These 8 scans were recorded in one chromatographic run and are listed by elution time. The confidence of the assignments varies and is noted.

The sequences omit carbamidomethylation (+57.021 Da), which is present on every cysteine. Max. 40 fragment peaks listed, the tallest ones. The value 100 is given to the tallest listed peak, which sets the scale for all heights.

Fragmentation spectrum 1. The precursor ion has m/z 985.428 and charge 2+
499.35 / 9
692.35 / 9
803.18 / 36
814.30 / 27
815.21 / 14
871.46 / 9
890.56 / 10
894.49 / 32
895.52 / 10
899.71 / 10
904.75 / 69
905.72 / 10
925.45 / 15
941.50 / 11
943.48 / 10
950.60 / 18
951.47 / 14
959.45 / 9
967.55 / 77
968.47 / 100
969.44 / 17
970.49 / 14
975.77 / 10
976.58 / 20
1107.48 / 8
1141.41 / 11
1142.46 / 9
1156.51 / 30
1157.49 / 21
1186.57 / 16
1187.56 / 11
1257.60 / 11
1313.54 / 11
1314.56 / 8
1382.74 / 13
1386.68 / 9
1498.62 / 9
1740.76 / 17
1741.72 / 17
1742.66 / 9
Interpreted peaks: 814.30 y11 | 815.21 y11 iso1 | 871.46 b8 | 970.49 y12 | 976.58 precursor-H2O++ | 1156.51 b10 | 1157.49 b10 iso1 | 1186.57 y14 | 1187.56 y14 iso1 | 1257.60 y15 | 1386.68 y16 | 1740.76 b18 | 1741.72 b18 iso1
Peptide call: TGDYFEASERPGAASGSGGPG
Est. probability: 0.90
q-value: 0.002

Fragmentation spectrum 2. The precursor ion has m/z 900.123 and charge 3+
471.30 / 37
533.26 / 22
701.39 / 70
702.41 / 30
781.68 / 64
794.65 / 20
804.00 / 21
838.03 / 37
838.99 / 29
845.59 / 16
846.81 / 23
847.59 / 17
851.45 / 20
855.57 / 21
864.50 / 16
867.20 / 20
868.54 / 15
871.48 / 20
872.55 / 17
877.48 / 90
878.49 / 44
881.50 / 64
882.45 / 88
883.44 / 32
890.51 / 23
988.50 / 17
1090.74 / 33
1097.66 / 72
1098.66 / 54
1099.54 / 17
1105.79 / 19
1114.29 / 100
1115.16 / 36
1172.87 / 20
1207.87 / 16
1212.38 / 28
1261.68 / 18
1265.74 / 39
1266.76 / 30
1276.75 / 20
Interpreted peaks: 471.30 y4 | 781.68 y21+++ or b15-H2O++ | 838.03 b16-H2O++ | 846.81 b16++ | 851.45 b24+++ | 855.57 a8 | 877.48 y8 | 878.49 y8 iso1 | 988.50 y9-NH3 or b19++ | 1090.74 y20++ | 1114.29 b21++ | 1207.87 y22++ | 1212.38 b23++ | 1261.68 b12 | 1276.75 y12
Peptide call: ALVAYHEVGHAICGTLQPGHDPVQK with an M+1 precursor
Est. probability: 0.85

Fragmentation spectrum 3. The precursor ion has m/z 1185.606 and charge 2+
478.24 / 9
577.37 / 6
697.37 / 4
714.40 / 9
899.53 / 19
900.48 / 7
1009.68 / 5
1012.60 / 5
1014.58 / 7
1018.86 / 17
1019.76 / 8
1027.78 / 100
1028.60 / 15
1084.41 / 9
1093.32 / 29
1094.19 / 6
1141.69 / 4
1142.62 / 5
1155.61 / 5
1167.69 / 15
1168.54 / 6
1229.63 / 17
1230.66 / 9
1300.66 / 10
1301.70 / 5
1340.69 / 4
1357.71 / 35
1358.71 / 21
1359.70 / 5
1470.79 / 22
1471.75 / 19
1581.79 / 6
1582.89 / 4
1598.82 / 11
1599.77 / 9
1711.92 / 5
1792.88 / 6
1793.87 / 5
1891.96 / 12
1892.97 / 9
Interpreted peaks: 478.24 y4 | 577.37 y5 | 697.37 y6-NH3 | 714.40 y6 | 899.53 y8 or b9 | 1012.60 b10 | 1014.58 y9 | 1027.78 y20++ | 1093.32 y21++ | 1142.62 y10 | 1229.63 y11 | 1230.66 y11 iso1 | 1300.66 y12 | 1301.70 y12 iso1 | 1340.69 y13-NH3 | 1357.71 y13 | 1358.71 y13 iso1 | 1470.79 y14 or b15 | 1581.79 y15-NH3 | 1582.89 y15-NH3 iso1 | 1598.82 y15 | 1599.77 y15 iso1 | 1711.92 y16 | 1792.88 b18 | 1793.87 b18 iso1 | 1891.96 b19 | 1892.97 b19 iso1
Peptide call: IAMPGTSLQLGASQDNAHVGVFR with an M+1 precursor
Est. probability: 0.98
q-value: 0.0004

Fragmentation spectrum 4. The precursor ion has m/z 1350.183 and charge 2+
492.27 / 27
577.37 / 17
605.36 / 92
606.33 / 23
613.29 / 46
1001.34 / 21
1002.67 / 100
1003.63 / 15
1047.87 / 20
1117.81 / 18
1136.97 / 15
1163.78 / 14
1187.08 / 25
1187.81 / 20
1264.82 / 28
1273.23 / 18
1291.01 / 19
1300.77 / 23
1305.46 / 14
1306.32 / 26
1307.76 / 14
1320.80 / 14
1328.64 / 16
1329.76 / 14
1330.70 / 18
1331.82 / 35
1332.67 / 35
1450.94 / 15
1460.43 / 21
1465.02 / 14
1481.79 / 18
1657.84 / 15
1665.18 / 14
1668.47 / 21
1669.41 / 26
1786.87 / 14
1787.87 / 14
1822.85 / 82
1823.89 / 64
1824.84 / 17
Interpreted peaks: 492.27 b5 | 577.37 a6 | 605.36 b6 | 606.33 b6 iso1 | 613.29 y5 | 1187.08 y22-H2O++ | 1264.82 y23++ | 1330.70 y12 | 1657.84 y15 | 1786.87 y16 | 1787.87 y16 iso1
Peptide call: GLHALLPPIEVVEGSICNADPEDPR with an M+1 precursor
Est. probability: 0.90
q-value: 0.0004

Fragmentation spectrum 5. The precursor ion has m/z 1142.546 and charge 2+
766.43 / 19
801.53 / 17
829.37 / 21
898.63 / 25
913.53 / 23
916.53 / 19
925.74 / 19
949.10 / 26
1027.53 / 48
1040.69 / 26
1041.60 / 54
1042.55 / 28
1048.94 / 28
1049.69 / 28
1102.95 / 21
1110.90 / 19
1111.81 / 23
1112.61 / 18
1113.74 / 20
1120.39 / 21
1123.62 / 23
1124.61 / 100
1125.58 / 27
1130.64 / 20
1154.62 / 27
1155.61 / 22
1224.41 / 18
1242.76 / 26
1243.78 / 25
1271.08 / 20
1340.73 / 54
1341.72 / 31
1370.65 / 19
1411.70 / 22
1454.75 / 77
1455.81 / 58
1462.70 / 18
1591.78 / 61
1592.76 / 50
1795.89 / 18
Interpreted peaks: 766.43 y6 | 801.53 a8 | 829.37 b8 | 898.63 y14++ | 913.53 y7 | 949.10 y15++ | 1041.60 y8 | 1042.55 y8 iso1 | 1113.74 y18++ | 1154.62 y9 | 1155.61 y9 iso1 | 1242.76 b11 | 1243.78 b11 iso1 | 1340.73 y10 | 1341.72 y10 iso1 | 1370.65 b12 | 1454.75 y11 | 1455.81 y11 iso1 | 1591.78 y12 | 1592.76 y12 iso1 | 1795.89 y14
Peptide call: GESITGFHNWIQFYIEEGR with an M+1 precursor
Est. probability: 0.99
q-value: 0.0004

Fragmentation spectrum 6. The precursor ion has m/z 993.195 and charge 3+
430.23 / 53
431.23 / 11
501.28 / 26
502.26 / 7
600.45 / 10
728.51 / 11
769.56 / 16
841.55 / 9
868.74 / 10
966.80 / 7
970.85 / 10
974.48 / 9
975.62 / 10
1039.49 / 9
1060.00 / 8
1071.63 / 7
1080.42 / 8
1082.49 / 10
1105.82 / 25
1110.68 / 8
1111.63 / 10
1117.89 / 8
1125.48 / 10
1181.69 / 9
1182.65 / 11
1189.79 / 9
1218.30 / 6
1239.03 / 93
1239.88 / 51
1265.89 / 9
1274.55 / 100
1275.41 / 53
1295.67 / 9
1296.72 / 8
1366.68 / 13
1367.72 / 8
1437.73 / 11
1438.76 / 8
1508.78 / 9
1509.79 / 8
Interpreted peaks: 430.23 y4 | 431.23 y4 iso1 | 501.28 y5 | 502.26 y5 iso1 | 600.45 y6 | 728.51 y7 | 841.55 y8 or b8 | 868.74 b18++ | 1071.63 y10 | 1111.63 b11 | 1182.65 b12 | 1239.03 b25++ | 1274.55 b26++ | 1295.67 b13 | 1296.72 b13 iso1 | 1366.68 b14 | 1367.72 b14 iso1 | 1437.73 b15 | 1438.76 b15 iso1 | 1508.78 b16 | 1509.79 b16 iso1
Peptide call: EALPVDTDAAQALAAAQVVATELQVAPASR with an M+1 precursor
Est. probability: 0.85
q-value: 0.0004

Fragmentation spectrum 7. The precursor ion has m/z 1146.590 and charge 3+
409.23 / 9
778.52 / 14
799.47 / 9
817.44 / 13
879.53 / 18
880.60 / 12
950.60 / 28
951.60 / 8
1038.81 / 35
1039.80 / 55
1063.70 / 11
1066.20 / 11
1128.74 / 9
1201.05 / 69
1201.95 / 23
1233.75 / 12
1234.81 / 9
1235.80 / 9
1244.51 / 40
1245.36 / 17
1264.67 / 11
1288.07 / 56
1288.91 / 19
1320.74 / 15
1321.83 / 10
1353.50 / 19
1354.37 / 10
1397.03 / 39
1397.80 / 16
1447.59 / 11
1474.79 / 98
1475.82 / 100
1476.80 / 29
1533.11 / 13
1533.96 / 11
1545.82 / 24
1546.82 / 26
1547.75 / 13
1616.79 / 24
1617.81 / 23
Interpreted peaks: 409.23 y3 | 778.52 y8 | 879.53 y9 | 880.60 y9 iso1 | 950.60 y10 | 951.60 y10 iso1 | 1063.70 y11 | 1066.20 y33+++ | 1201.05 y25++ | 1233.75 y13 | 1234.81 y13 iso1 | 1244.51 y26++ or b25++ | 1288.07 y27++ | 1320.74 y14 | 1321.83 y14 iso1 | 1353.50 y28++ | 1397.03 y29++ | 1447.59 y30++ | 1475.82 y31++ | 1533.11 y32++ | 1546.82 y16 | 1547.75 y16 iso1
Peptide call: QLMNGTSMSSPNACGGIALLLSGLLATGGALAPHR with an M+1 precursor
Est. probability: 0.80
Other candidates: QLMN[Deamidated]GTSMSSPNACGGIALLLSGLLATGGALAPHR - 0.05

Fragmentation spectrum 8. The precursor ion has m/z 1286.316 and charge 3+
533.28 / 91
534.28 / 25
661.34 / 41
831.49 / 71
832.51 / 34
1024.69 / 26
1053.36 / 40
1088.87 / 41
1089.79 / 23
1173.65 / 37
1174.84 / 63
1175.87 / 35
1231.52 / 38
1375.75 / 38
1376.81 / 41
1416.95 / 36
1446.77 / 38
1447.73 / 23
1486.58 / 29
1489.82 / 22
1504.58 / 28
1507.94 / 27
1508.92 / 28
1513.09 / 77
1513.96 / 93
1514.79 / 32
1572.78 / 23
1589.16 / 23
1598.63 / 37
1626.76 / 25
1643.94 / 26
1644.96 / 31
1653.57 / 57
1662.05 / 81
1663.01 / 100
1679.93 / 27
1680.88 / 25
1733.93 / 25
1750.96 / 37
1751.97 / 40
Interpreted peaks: 533.28 y4 | 534.28 y4 iso1 | 661.34 y6 | 831.49 y8 | 832.51 y8 iso1 | 1024.69 b9 | 1053.36 y20++ | 1088.87 y21++ | 1173.65 y11 | 1231.52 y24++ | 1375.75 y13 | 1376.81 b13-H2O | 1416.95 y28++ | 1446.77 y14 | 1447.73 y14 iso1 | 1489.82 b14-H2O | 1504.58 b29-H2O++ | 1507.94 b14 | 1508.92 b14 iso1 | 1513.09 b29++ | 1598.63 b31++ | 1626.76 b32++ | 1653.57 b33-H2O++ | 1679.93 b16 | 1680.88 b16 iso1 | 1750.96 b17 | 1751.97 b17 iso1
Peptide call: SSVVYFNNLGLSLLTAAGTQ[Deamidated]LCVATTDQVGLGAPCEK with an M+1 precursor
Est. probability: 0.60
Other candidates: SSVVYFNNLGLSLLTAAGTQLCVATTDQVGLGAPCEK with an M+2 precursor - 0.30

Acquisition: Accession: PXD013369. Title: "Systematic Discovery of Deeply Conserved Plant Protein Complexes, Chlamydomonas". The specimen is from Chlamydomonas reinhardtii. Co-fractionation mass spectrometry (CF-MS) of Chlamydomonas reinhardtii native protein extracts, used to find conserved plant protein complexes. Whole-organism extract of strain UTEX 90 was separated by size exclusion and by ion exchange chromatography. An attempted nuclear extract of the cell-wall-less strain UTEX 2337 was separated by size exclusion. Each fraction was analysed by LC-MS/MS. The sample: run type: fraction series; material: whole cells; fraction: 50. For digestion, trypsin was used. Dissociation method: CID. Fragment m/z values are accurate only to about 0.5.